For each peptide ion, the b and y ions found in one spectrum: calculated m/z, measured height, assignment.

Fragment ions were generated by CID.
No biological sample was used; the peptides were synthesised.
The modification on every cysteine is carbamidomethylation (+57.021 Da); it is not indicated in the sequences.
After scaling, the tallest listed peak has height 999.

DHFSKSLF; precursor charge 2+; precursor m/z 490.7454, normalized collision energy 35
[728.398]=999 y6
[253.093]=955 b2
[433.232]=710 y7++
[400.162]=422 b3
[408.206]=422 b7++
[581.329]=422 y5
[615.289]=155 b5
[815.405]=155 b7
[166.086]=111 y1
[279.170]=67 y2
[702.321]=67 b6
[308.148]=22 b5++

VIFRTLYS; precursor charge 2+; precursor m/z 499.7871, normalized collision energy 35
[447.266]=999 b7++
[786.414]=879 y6
[730.461]=759 b6
[269.113]=509 y2
[893.524]=310 b7
[213.160]=280 b2
[483.245]=80 y4
[365.734]=60 b6++
[516.329]=60 b4
[639.346]=50 y5
[360.228]=40 b3
[450.253]=40 y7++
[617.377]=30 b5
[899.499]=20 y7
[382.197]=10 y3

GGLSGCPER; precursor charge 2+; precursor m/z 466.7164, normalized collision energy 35
[705.298]=999 y6
[618.266]=964 y5
[401.214]=709 y3
[315.166]=395 b4
[409.695]=372 y7++
[561.245]=349 y4
[532.218]=221 b6
[228.134]=209 b3
[372.188]=186 b5
[175.119]=139 y1
[353.153]=128 y6++
[758.314]=81 b8
[438.206]=70 y8++
[309.637]=58 y5++
[304.162]=46 y2
[629.271]=35 b7
[281.126]=23 y4++